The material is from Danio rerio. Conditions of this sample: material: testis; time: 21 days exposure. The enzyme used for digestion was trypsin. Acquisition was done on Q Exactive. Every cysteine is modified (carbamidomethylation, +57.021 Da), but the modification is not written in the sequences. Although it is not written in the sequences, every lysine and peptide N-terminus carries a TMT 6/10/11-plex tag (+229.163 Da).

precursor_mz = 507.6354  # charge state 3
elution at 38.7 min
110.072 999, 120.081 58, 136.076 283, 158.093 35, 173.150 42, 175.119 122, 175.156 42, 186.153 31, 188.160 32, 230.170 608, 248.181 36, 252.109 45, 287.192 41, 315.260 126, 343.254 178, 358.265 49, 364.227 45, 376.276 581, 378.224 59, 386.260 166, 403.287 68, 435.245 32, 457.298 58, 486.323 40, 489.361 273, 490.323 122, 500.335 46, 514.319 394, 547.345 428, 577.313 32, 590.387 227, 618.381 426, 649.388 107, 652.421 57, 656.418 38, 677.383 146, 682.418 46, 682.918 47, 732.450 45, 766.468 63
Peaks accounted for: 376.276 y1 +K, 489.361 y2 +L, 652.421 y3 +Y, 766.468 y4 +N, 343.254 b1 +I, 490.323 b2 +F, 547.345 b3 +G, 618.381 b4 +A, 378.224 b5^2 +H, 435.245 b6^2 +N, 358.265 y1-H2O, 315.260 a1, 590.387 a4, 252.109 int HN, 110.072 immonium H, 120.081 immonium F, 136.076 immonium Y, 230.170 cleaved tag
Proposed peptide: IFGAHNYLK - 0.99
Elemental formula: C67[13C]8H115N15[15N]2O16
Error: -4.8 ppm
Intensity explained: 74%
Protein match: 26S proteasome non-ATPase regulatory subunit 5 (psmd5, F1QU35)
Position in protein: 473-481
Protein's organism: Danio rerio
Measured neutral mass: 1519.884 Da
Residues whose order the peaks leave open: none